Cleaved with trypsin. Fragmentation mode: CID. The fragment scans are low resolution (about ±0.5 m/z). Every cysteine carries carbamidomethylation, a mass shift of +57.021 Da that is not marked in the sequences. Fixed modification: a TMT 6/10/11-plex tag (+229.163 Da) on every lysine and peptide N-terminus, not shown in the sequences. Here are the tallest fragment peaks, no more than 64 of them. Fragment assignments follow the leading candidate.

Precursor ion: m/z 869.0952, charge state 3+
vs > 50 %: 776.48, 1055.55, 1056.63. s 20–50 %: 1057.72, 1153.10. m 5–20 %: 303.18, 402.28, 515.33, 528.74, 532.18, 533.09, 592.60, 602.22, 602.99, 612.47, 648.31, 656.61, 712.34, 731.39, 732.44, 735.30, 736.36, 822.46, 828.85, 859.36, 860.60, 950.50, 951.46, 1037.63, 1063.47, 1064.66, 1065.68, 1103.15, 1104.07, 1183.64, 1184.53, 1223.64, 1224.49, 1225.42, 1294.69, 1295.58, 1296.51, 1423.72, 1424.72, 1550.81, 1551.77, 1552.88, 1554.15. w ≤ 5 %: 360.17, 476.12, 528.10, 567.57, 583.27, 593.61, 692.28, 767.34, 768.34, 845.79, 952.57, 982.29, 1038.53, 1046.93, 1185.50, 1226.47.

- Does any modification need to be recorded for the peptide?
  Negative.

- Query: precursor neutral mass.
  The neutral mass is 2604.264 Da, from (m/z − 1.00728) × 3.

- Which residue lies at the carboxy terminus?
  Arginine, i.e. R.

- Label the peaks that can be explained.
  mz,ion
303.18,y2
402.28,y3
515.33,y4
528.74,y9++
583.27,y10-H2O++
592.60,y10++
612.47,b9++
656.61,y11++
731.39,y6
732.44,y6 M+1
735.30,b5
736.36,b5 M+1
822.46,b6
859.36,y7
950.50,b7
951.46,b7 M+1
1055.55,y9
1063.47,b8
1183.64,y10
1223.64,b9
1550.81,b12

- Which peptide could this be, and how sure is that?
  1. MGDMASQLCAQQPVQSELVQR (0.99)

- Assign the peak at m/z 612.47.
  The ion b9++ accounts for m/z 612.47: the first 9 residues (MGDMASQLC), charge 2+.

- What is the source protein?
  SLIT-ROBO Rho GTPase-activating protein 2 (SRGAP2, O75044), residues 349 to 369 (shared; other genes: 1).